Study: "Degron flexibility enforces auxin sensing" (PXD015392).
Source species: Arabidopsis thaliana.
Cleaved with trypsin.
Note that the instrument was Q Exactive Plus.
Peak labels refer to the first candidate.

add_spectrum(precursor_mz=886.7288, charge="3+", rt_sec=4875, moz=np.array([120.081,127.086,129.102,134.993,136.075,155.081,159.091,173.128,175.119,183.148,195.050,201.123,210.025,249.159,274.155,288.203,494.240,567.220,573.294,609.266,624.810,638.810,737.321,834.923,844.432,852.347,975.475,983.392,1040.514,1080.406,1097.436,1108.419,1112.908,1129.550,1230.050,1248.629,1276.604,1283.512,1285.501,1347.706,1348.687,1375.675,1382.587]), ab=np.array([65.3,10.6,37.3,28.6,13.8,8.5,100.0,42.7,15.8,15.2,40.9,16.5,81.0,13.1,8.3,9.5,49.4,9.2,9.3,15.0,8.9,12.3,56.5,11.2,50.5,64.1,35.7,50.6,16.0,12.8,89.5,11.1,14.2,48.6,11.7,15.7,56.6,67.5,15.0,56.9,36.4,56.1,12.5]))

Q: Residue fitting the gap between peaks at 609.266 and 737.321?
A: For a gap of 128.055, the match is glutamine (Q), with residue mass 128.059.

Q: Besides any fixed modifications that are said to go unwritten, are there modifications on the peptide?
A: No, nothing to report.

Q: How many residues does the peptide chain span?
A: Residue count: 23.

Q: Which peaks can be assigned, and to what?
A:
- 120.081: imm(F)
- 127.086: internal GP-CO
- 155.081: internal GP
- 159.091: imm(W)
- 173.128: a2
- 175.119: y1
- 201.123: b2
- 494.240: y4
- 609.266: y5
- 638.810: b12++
- 737.321: y6
- 844.432: b8
- 852.347: y7
- 975.475: b9
- 983.392: y8
- 1080.406: y9-NH3
- 1097.436: y9
- 1129.550: b11
- 1276.604: b12
- 1283.512: y10
- 1375.675: b13
- 1382.587: y11

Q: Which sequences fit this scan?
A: TVAGPRFDMPGFVWNMDQDSTMR
Reliability: good, 90%

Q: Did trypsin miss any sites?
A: 1, after R6.